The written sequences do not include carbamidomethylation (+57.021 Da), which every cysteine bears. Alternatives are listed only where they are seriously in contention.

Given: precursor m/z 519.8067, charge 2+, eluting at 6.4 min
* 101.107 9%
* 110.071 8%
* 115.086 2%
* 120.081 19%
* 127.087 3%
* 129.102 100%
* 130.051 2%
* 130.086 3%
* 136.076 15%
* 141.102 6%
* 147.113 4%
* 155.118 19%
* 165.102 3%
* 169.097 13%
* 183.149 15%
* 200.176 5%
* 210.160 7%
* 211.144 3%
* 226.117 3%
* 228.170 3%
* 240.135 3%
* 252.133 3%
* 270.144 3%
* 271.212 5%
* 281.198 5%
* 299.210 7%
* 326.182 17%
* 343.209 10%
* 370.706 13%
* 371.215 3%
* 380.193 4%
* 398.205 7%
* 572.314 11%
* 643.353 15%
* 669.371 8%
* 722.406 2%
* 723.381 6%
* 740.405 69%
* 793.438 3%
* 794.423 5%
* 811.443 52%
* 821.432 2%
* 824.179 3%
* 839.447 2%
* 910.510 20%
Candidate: KVAPATQPRA - 99%
PTMs: none
Calculated monoisotopic mass: 1037.5982 Da
Error: +0.6 ppm
Share of listed intensity explained: 58%
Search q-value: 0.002
Observed mass: 1037.599 Da
Order not fixed by the main ion series: T6-Q7, P8-A10
Fragment assignments:
101.107 → a1
141.102 → internal AP-CO
169.097 → internal AP
200.176 → a2
210.160 → b2-H2O
211.144 → b2-NH3
226.117 → internal QP
228.170 → b2
240.135 → internal APA
252.133 → internal PAT-H2O
270.144 → internal PAT
271.212 → a3
281.198 → b3-H2O
299.210 → b3
326.182 → y3-NH3
343.209 → y3
370.706 → y7^2+
398.205 → internal PATQ
572.314 → y5
643.353 → y6
723.381 → y7-NH3
740.405 → y7
793.438 → y8-H2O
794.423 → y8-NH3
811.443 → y8
910.510 → y9

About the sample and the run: The sample analysed here came from Medicago x varia. Data were acquired on peptides that had not been treated with a protease.